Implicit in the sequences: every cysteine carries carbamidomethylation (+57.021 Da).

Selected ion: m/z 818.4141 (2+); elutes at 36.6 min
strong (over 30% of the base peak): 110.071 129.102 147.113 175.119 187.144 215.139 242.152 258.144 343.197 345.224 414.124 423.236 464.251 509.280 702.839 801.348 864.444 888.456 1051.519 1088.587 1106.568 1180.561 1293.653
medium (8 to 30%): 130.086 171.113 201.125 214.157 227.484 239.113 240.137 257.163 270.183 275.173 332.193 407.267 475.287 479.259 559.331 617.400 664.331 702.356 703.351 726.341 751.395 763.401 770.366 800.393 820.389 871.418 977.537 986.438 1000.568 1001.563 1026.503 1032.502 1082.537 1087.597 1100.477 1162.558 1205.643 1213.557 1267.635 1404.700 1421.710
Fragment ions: 110.071 = immonium H; 129.102 = y1-18; 130.086 = y1-17; 147.113 = y1; 187.144 = a2; 215.139 = b2; 258.144 = y2-17; 275.173 = y2; 343.197 = b3; 475.287 = y4; 702.356 = y11-18^2; 702.839 = y11-17^2; 751.395 = y6; 888.456 = y7; 1051.519 = y8; 1162.558 = y9-18; 1180.561 = y9; 1293.653 = y10; 1421.710 = y11
Candidates, best first:
- TLQLEYHFETVQK 0.90
Chemical formula: C75H114N18O23 | Bond coverage: 9 of 12 | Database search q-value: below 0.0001 | Protein match: Copine-1 (CPNE1, Q08DB4) | Residues: 61-73 | Species: Bos taurus | Precursor neutral mass: 1634.814 Da
Likely interfering peptide: DDNSVELTVAEGPYK, charge 2, m/z 818.88; its peaks: 464.251 = y4; 664.331 = y6; 763.401 = y7; 864.444 = y8; 1106.568 = y10; 1205.643 = y11

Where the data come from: The sample was prepared from Bos taurus. Experimental condition: strain: Holstein; material: rumen epithelium. The peptides come from proteins digested with trypsin. MS/MS on Q Exactive HF, fragmentation by HCD.